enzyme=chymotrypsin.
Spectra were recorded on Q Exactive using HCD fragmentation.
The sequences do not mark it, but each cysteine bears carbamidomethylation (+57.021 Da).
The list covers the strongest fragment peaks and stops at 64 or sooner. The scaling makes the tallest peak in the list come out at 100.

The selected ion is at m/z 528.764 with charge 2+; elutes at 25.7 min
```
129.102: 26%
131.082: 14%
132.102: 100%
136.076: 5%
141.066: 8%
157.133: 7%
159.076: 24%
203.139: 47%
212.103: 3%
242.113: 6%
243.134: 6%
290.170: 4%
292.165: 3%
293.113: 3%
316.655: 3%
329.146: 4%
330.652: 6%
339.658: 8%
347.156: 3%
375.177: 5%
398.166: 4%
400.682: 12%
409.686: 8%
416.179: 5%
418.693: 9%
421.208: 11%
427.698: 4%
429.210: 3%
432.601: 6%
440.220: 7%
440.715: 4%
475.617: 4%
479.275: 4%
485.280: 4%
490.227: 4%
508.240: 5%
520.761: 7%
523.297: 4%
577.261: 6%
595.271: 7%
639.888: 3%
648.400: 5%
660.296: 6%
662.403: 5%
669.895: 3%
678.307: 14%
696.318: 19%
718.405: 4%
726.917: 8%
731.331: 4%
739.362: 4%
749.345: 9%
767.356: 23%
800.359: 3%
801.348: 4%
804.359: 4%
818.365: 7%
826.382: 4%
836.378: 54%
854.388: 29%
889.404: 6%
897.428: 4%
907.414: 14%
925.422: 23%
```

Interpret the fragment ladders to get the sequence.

The precursor m/z of 528.764 at charge 2+ translates to a neutral mass of 1055.513 Da.

y ions in order from the C-terminus, measured from water plus a proton (19.018):
y1 132.102: +113.084 = L/I
y2 203.139: +71.037 = A
y3 290.170: +87.031 = S
Step from the final y ion to the whole peptide (MH+): 766.35 = a gap, left open

The b series is read from the N-terminus and starts from a proton (1.007):
b2 292.165: +291.158 = a gap (could be K + Y, in either order)
b3 421.208: +129.043 = E
b4 508.240: +87.032 = S
b5 595.271: +87.031 = S
b6 696.318: +101.047 = T
b7 767.356: +71.038 = A
b8 854.388: +87.032 = S
b9 925.422: +71.034 = A
How far from the last b ion to MH+ minus water? 113.09 = L/I

Result: <gap 291.158>ESSTASAL, incomplete where a mass is shown. L = Leu or Ile.

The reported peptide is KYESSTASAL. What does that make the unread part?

KY weighs 291.158, for the gap of 291.158.
Total: 1055.514 Da calculated, 1055.513 Da from the precursor.

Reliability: confident
Labelled peaks: y1 at 132.102, y2 at 203.139, y3 at 290.170, b2 at 292.165, b3 at 421.208, b4 at 508.240, b5 at 595.271, b6 at 696.318, b7 at 767.356, b8 at 854.388, b8++ at 427.698, b9 at 925.422, b4-H2O at 490.227, b5-H2O at 577.261, b6-H2O at 678.307, b6-H2O++ at 339.658, b7-H2O at 749.345, b7-H2O++ at 375.177, b8-H2O at 836.378, b8-H2O++ at 418.693, b9-H2O at 907.414, a7 at 739.362, a9 at 897.428, int. AS-CO at 131.082, int. AS-H2O at 141.066, int. AS at 159.076, int. YE at 293.113, int. SSTA at 347.156, imm. Y at 136.076